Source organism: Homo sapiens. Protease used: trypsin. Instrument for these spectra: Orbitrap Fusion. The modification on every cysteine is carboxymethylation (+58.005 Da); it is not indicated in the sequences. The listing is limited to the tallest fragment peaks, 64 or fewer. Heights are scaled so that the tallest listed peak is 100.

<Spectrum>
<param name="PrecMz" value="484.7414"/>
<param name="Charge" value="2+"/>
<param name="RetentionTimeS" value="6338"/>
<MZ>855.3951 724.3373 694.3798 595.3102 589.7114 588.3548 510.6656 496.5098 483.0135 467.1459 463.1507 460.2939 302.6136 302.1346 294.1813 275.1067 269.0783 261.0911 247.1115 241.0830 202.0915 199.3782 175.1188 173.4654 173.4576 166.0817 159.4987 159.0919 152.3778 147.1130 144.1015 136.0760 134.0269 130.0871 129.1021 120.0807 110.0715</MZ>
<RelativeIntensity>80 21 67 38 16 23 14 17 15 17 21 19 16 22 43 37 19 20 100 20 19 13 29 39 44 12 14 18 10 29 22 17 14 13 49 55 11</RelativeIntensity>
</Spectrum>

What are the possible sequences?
{"LCVSDVFK": 0.98}

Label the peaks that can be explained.
immonium F = 120.0807, y1-H2O = 129.1021, y1-NH3 = 130.0871, y1 = 147.1130, a2 = 247.1115, int. CV = 261.0911, b2 = 275.1067, y2 = 294.1813, int. VSD = 302.1346, int. CVSD = 463.1507, y5 = 595.3102, y6 = 694.3798, y7 = 855.3951

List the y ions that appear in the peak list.
y1, y2, y5, y6 and y7.

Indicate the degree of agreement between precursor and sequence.
The m/z should be 484.7415 in theory, so the error is -0.2 ppm.

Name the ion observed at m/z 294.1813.
Identity of m/z 294.1813: y2 - the last 2 residues (FK), charge 1+.

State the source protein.
HBS1-like protein (HBS1L, Q9Y450), residues 490 to 497.